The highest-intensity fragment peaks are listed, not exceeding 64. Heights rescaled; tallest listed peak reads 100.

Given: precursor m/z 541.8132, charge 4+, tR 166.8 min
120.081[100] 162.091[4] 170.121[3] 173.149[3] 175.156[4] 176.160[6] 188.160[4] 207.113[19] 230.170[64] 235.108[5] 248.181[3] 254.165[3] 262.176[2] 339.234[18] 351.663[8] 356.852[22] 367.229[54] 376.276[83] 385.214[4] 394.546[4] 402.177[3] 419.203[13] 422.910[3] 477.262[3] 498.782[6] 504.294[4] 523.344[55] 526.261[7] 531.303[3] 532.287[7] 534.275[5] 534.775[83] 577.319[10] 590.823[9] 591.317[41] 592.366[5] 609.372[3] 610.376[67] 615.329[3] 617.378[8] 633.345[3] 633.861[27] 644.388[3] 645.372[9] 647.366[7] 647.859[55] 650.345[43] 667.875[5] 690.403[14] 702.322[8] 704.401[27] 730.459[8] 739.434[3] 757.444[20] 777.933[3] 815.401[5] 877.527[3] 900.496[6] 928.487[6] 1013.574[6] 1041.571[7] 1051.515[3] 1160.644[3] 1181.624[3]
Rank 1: [TMT6plex]-HPADFRDIILFSFK[TMT6plex]
Estimated probability: 0.99
Modifications: a TMT 6/10/11-plex tag on the N-terminus and a TMT 6/10/11-plex tag on K14; Matched intensity: 79%; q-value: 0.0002; From protein: Intermembrane lipid transfer protein VPS13C (VPS13C, Q709C8); Organism: Homo sapiens; Order not shown by the fragments: P2-D4, F5-R6
Assignments: 120.081 [imm. F], 207.113 [int(FS-CO)], 230.170 [whole tag], 235.108 [int(FS)], 262.176 [y(2)++], 339.234 [a(1)], 356.852 [b(7)+++], 367.229 [b(1)], 376.276 [y(1)], 394.546 [b(8)+++], 419.203 [int(DFR)], 477.262 [b(6)++], 523.344 [y(2)], 526.261 [b(7)-NH3++], 532.287 [int(FRDI)], 534.775 [b(7)++], 591.317 [b(8)++], 592.366 [y(3)-H2O], 610.376 [y(3)], 647.859 [b(9)++], 650.345 [b(4)], 702.322 [int(PADFRD)], 704.401 [b(10)++], 739.434 [y(4)-H2O], 757.444 [y(4)], 777.933 [b(11)++], 1051.515 [b(7)-NH3], 1181.624 [b(8)]

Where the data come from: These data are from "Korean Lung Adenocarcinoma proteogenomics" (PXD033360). Source species: Homo sapiens. Sample details: material: lung tissue; clinical group: never-smoker lung adenocarcinoma without EGFR or ALK alteration; extract: tryptic peptides, high-pH reversed-phase fraction, global proteome; fraction: 24. Peptides were produced with trypsin as the protease. Instrument: Q Exactive, HCD.